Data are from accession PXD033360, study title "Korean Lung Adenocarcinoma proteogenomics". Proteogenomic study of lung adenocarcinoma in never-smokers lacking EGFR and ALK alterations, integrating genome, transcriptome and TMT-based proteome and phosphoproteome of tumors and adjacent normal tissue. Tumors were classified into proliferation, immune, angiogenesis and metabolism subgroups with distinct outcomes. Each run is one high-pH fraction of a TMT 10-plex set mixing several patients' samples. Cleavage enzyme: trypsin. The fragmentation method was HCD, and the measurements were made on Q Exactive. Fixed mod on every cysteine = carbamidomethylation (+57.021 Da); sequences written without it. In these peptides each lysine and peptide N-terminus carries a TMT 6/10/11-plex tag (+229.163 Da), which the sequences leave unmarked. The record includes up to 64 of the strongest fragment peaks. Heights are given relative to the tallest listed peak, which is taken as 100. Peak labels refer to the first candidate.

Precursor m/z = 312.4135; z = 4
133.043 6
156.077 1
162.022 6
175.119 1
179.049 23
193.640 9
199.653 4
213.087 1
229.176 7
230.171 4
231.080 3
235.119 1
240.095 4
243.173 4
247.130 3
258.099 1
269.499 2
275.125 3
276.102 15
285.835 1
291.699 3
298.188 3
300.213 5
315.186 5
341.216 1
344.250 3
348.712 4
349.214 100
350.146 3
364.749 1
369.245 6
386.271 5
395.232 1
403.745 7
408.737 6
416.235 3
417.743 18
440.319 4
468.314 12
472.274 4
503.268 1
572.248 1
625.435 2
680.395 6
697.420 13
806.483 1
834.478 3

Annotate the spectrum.
349.214,b4^2
179.049,y1
417.743,b5^2
276.102,y2
697.420,b4
468.314,b2-17
193.640,b1^2
680.395,b4-17
133.043,immonium C(cam)
408.737,b5-18^2
386.271,b1
230.171,tag ion
243.173,b2^2
834.478,b5
247.130,HH-28 internal
291.699,b3^2
350.146,PDH internal
275.125,HH internal
213.087,PD internal
235.119,HP internal
806.483,a5

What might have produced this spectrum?
RVPDHHPC (prob. 99%)

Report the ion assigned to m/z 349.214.
m/z 349.214 corresponds to b4^2, i.e. the first 4 residues (RVPD), charge 2+.

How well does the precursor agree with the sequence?
Error in ppm: +0.7 (calculated m/z 312.4133).

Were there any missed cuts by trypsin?
Yes; the enzyme missed 1, after R1.

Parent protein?
T-complex protein 1 subunit beta (CCT2, P78371), residues 528 to 535.